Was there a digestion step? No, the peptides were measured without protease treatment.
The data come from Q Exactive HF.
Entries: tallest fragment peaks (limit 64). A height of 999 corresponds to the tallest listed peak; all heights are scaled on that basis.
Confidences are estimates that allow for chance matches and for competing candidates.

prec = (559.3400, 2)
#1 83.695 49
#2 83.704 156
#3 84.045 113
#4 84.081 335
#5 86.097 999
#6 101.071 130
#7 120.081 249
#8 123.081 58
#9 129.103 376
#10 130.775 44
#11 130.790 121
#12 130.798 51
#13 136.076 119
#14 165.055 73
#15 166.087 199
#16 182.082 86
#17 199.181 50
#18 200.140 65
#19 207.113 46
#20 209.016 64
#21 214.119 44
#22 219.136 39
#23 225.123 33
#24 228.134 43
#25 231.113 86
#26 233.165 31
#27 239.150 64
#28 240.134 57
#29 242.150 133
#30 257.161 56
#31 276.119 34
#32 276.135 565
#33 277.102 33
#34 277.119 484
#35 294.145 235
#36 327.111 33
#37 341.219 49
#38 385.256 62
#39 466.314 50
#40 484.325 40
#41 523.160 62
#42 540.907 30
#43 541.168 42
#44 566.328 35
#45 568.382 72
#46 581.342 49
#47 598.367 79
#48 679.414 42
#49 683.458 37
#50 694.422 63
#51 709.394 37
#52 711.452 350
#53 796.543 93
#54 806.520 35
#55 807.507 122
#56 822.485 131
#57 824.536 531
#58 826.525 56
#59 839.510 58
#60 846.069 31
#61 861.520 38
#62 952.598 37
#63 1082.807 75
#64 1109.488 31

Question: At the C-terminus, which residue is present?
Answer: Phenylalanine, i.e. F.

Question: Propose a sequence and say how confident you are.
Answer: KQKVNIIQF, high, 99%

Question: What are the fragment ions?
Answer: y(1) = 166.087, y(2) = 294.145, y(7) = 861.520, b(2) = 257.161, b(3) = 385.256, b(4) = 484.325, b(5) = 598.367, b(6) = 711.452, b(7) = 824.536, b(8) = 952.598, y(2)-H2O = 276.135, y(2)-NH3 = 277.119, b(2)-H2O = 239.150, b(2)-NH3 = 240.134, b(4)-H2O = 466.314, b(5)-NH3 = 581.342, b(6)-NH3 = 694.422, b(7)-H2O = 806.520, b(7)-NH3 = 807.507, a(6) = 683.458, a(7) = 796.543, int NI-CO = 200.140, int VN = 214.119, int NI = 228.134, int IQ = 242.150, int NII = 341.219, immonium Q-NH3 = 84.045, immonium K-NH3 = 84.081, immonium L/I = 86.097, immonium Q = 101.071, immonium F = 120.081

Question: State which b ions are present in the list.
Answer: b2, b3, b4, b5, b6, b7 and b8.